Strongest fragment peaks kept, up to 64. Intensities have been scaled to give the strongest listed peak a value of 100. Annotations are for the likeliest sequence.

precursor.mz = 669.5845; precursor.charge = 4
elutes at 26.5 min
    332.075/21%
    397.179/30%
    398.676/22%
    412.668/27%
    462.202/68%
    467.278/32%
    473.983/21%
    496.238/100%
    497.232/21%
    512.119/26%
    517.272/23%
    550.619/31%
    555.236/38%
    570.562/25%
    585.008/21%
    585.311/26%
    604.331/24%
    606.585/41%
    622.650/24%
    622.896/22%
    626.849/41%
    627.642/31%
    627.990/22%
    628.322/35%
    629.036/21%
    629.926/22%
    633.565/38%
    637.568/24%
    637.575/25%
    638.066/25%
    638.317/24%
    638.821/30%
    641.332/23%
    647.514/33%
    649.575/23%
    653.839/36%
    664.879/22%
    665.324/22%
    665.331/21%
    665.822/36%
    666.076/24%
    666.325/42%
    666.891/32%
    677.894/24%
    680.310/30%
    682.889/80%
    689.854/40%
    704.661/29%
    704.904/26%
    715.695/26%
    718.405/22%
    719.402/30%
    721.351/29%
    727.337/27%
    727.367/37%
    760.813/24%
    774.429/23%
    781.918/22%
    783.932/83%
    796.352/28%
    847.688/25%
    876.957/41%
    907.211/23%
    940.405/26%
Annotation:
604.331  y5
682.889  y11 2+
718.405  y12 2+
783.932  y13 2+
876.957  y15 2+
727.367  y19 3+
637.568  y22 4+
496.238  b5
680.310  b7
462.202  b9 2+
555.236  b11 2+
665.324  precursor-NH3 4+
Best hit: AGHMVPSDQGEMALKMM(+15.99)KLVTKQE
Probability: 45%
Alternative assignments: AGHMVPSDQGEMALKM(+15.99)MKLVTKQE [40%]
Protein match: Retinoid-inducible serine carboxypeptidase (Scpep1, Q920A5); Taxon: Mus musculus; Precursor neutral mass: 2674.309 Da

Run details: The sample material stems from Mus musculus. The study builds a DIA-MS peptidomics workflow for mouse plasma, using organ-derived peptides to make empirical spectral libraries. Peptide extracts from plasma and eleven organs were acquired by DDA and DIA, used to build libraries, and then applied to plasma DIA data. Conditions of this sample: material: liver; extract: endogenous peptide extract. Prep note: protease digestion skipped. Instrument | timsTOF HT.